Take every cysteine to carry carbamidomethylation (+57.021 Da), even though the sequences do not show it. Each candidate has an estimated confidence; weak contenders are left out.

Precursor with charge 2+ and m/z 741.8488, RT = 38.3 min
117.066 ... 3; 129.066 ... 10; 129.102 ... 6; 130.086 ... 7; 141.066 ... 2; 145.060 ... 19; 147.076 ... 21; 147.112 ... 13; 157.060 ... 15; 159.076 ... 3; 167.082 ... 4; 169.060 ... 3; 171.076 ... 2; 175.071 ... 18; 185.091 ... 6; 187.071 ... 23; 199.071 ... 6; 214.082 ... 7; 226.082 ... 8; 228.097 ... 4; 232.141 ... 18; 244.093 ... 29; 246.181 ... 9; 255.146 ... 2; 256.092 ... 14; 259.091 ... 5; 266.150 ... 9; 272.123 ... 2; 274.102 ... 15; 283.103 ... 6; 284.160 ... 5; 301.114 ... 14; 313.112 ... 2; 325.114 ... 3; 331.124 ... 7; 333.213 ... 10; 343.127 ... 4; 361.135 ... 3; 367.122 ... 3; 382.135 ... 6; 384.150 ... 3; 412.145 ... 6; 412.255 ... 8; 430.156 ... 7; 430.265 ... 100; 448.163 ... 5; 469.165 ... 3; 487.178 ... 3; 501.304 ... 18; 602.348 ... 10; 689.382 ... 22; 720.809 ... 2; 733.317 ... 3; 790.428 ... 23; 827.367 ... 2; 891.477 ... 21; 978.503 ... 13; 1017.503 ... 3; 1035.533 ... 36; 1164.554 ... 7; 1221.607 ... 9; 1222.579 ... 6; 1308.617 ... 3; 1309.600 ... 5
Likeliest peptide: SSSGEGSTTSTAPSVK (confidence 0.99)
Theoretical neutral mass: 1481.6845 Da | Taxon: Glycine max | Neutral mass: 1481.683 Da | Residues whose order the peaks leave open: none
Matched peaks:
117.07 → internal SG-CO
129.10 → y1-H2O
130.09 → y1-NH3
145.06 → internal SG
147.08 → a2
147.11 → y1
157.06 → b2-H2O
159.08 → internal GE-CO
167.08 → internal PS-H2O
169.06 → internal GE-H2O
175.07 → b2
185.09 → internal PS
187.07 → internal GE
244.09 → b3-H2O
246.18 → y2
256.09 → internal SGE-H2O
266.15 → internal PSV-H2O
274.10 → internal SGE
284.16 → internal PSV
301.11 → b4-H2O
331.12 → internal SGEG
333.21 → y3
361.14 → internal SSGE
412.26 → y4-H2O
430.16 → b5-H2O
430.27 → y4
448.16 → b5
487.18 → b6-H2O
501.30 → y5
602.35 → y6
689.38 → y7
790.43 → y8
891.48 → y9
978.50 → y10
1017.50 → y11-H2O
1035.53 → y11
1164.55 → y12
1221.61 → y13
1308.62 → y14

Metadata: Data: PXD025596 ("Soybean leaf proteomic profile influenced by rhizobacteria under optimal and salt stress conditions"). The sample is from Glycine max. Experimental condition: material: leaf; setting: growth chamber, vermiculite; time: 28 days after planting. Peptides were produced with trypsin as the protease. Measurements were performed with Q Exactive HF as the instrument.